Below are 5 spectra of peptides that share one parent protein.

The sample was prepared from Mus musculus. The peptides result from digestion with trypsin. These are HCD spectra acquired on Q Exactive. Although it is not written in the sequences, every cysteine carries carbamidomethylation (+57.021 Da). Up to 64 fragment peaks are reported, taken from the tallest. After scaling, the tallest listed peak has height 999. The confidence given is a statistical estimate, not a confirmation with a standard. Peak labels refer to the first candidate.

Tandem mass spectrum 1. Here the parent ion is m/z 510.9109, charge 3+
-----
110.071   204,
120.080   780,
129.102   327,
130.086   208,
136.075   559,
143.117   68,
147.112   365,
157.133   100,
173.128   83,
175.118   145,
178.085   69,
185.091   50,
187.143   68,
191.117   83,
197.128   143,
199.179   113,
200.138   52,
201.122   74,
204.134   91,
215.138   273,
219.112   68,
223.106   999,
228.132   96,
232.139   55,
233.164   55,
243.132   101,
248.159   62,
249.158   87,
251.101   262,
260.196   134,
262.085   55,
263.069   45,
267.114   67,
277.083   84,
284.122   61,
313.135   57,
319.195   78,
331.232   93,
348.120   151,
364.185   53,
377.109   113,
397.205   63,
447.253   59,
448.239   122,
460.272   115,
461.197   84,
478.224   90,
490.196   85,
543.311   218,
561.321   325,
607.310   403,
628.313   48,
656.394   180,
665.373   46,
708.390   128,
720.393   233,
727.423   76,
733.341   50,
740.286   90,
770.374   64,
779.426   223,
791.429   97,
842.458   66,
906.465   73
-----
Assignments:
129.102,y1-H2O
130.086,y1-NH3
136.075,immonium Y
147.112,y1
200.138,int. LN-CO
223.106,a2
228.132,int. LN
251.101,b2
260.196,y2
262.085,int. NM[Oxidation]
263.069,int. M[Oxidation]D
277.083,int. M[Oxidation]E
331.232,y3
348.120,int. M[Oxidation]EA
364.185,b3
377.109,int. NM[Oxidation]D
460.272,y4
461.197,b4-NH3
478.224,b4
490.196,int. LNM[Oxidation]D
543.311,y5-CH4SO
607.310,y5
656.394,y6-CH4SO
720.393,y6
740.286,b6
791.429,y7
842.458,y8-CH4SO
906.465,y8
What it could be:
1. SYLNM[Oxidation]DAIM[Oxidation]EAIK - 99%

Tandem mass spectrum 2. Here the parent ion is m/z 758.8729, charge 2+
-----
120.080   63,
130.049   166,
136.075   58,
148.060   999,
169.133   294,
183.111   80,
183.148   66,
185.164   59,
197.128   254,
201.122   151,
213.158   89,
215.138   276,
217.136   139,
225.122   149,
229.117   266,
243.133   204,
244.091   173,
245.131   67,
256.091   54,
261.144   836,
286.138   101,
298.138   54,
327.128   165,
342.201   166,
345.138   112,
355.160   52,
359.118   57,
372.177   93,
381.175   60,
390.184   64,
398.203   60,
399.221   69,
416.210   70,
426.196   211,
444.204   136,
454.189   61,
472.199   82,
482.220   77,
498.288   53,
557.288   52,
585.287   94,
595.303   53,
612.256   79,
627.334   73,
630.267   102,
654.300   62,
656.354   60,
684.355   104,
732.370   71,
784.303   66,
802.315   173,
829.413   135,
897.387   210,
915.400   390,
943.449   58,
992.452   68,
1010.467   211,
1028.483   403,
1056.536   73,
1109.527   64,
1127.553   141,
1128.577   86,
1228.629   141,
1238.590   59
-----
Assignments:
130.049,y1-H2O
148.060,y1
183.111,int. TV-H2O
185.164,int. LV-CO
201.122,int. TV
213.158,int. LV
229.117,int. DL
243.133,y2-H2O
244.091,b3
261.144,y2
286.138,int. VGE
327.128,b4-H2O
342.201,int. DLL
345.138,b4
359.118,int. GEGD
372.177,y3-H2O
390.184,y3
399.221,int. GDLL
416.210,a5
426.196,b5-H2O
444.204,b5
612.256,b7-H2O
630.267,b7
784.303,b9-H2O
802.315,b9
897.387,b10-H2O
915.400,b10
1010.467,b11-H2O
1028.483,b11
1127.553,b12
1238.590,b13-H2O
What it could be:
1. AGDTVGEGDLLVELE - 99%

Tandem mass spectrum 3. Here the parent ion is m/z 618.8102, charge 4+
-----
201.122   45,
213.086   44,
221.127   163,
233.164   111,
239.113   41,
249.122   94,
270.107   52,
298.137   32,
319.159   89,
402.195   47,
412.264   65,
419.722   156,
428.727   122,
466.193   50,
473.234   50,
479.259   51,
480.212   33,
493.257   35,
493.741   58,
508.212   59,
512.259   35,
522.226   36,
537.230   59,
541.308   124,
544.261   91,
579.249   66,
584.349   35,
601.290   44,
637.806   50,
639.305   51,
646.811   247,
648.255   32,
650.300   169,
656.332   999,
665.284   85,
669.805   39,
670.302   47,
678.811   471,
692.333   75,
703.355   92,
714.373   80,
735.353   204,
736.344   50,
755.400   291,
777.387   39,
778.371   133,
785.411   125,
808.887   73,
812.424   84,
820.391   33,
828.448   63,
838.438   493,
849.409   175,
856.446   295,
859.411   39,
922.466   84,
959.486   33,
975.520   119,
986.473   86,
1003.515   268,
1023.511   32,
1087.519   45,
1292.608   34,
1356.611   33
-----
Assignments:
201.122,int. VT
213.086,int. PD
221.127,int. TF-CO
239.113,int. TH
249.122,int. TF
270.107,int. GPD
319.159,y3
402.195,y4-CH4SO
412.264,b4
419.722,b8-H2O^2+
428.727,b8^2+
466.193,y4
473.234,y5-CH4SO
493.257,b9-H2O^2+
493.741,y9^2+
512.259,y10-CH4SO^2+
522.226,int. PDTHA
537.230,y5
541.308,b5
544.261,y10^2+
601.290,y6-CH4SO
639.305,b6-NH3
646.811,y13-CH4SO^2+
648.255,y6-NH3
650.300,y12^2+
656.332,b6
665.284,y6
669.805,y13-H2O^2+
670.302,y13-NH3^2+
678.811,y13^2+
703.355,y14-CH4SO^2+
714.373,y7-CH4SO
735.353,y14^2+
755.400,b7
778.371,y7
785.411,y8-CH4SO
808.887,y15^2+
828.448,a8
838.438,b8-H2O
849.409,y8
856.446,b8
859.411,y16^2+
922.466,y9-CH4SO
959.486,b18-H2O^2+
975.520,a9
986.473,y9
1003.515,b9
1023.511,y10-CH4SO
1087.519,y10
1292.608,y13-CH4SO
1356.611,y13
What it could be:
1. RLAAEDVTFIGPDTHAIQAM[Oxidation]GDK - 99%

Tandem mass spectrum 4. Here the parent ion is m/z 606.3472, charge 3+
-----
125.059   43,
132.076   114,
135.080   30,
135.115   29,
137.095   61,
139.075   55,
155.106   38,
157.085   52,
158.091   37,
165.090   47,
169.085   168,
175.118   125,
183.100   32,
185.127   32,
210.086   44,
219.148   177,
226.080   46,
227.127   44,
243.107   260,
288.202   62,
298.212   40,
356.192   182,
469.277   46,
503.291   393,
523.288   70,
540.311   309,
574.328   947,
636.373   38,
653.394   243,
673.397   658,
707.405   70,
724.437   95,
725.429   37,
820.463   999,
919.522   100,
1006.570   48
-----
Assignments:
158.091,y1-NH3
175.118,y1
185.127,int. LA
226.080,b2-NH3
243.107,b2
288.202,y2
298.212,int. LLA
356.192,b3
469.277,b4
503.291,y4
523.288,b5-NH3
540.311,b5
574.328,y5
636.373,b6-NH3
653.394,b6
673.397,y6
707.405,b7-NH3
724.437,b7
820.463,y7
1006.570,y9
What it could be:
1. NQLLAIASSVFVASQLR - 99%

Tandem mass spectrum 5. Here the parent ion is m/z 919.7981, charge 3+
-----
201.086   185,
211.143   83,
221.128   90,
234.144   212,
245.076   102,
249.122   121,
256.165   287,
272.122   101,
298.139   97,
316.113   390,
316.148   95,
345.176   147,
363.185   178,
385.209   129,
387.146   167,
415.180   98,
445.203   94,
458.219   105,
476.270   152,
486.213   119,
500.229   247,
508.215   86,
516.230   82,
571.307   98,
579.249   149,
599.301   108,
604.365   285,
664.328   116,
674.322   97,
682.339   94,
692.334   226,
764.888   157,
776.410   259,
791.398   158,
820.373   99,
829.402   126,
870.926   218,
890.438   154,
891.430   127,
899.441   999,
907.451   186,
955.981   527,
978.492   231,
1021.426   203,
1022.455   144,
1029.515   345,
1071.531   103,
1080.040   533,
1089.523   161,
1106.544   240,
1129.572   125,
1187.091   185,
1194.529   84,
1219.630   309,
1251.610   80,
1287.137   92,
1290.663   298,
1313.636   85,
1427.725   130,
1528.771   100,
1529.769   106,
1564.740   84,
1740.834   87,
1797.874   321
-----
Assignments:
201.086,int. AE
221.128,int. TF-CO
234.144,y2
245.076,int. ED
249.122,int. TF
256.165,b3
272.122,int. AAE
298.139,int. DVT-H2O
316.113,int. AED
316.148,int. DVT
345.176,y3-H2O
363.185,y3
385.209,b4
415.180,int. AEDV
476.270,y4
500.229,b5
571.307,a6
599.301,b6
604.365,y5
682.339,b7-H2O
764.888,y14^2+
776.410,y7
829.402,b8-H2O
870.926,y16^2+
890.438,b17^2+
899.441,y17^2+
907.451,y8
955.981,y18^2+
978.492,y9
1029.515,y19^2+
1071.531,y20-NH3^2+
1080.040,y20^2+
1089.523,y10-NH3
1106.544,y10
1129.572,y21^2+
1187.091,y22^2+
1219.630,y11
1251.610,y23^2+
1287.137,y24^2+
1290.663,y12
1313.636,y25-H2O^2+
1427.725,y13
1528.771,y14
1529.769,y14 isotope
1740.834,y16
1797.874,y17
What it could be:
1. LAAEDVTFIGPDTHAIQAMGDKIESK - 99%

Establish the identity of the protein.
Propionyl-CoA carboxylase alpha chain, mitochondrial (Pcca, Q91ZA3).

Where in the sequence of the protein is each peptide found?
SYLNMDAIMEAIK (116-128), RLAAEDVTFIGPDTHAIQAMGDK (151-173), LAAEDVTFIGPDTHAIQAMGDKIESK (152-177), NQLLAIASSVFVASQLR (519-535), AGDTVGEGDLLVELE (710-724).

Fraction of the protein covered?
72 of 724 residues, which is 10%.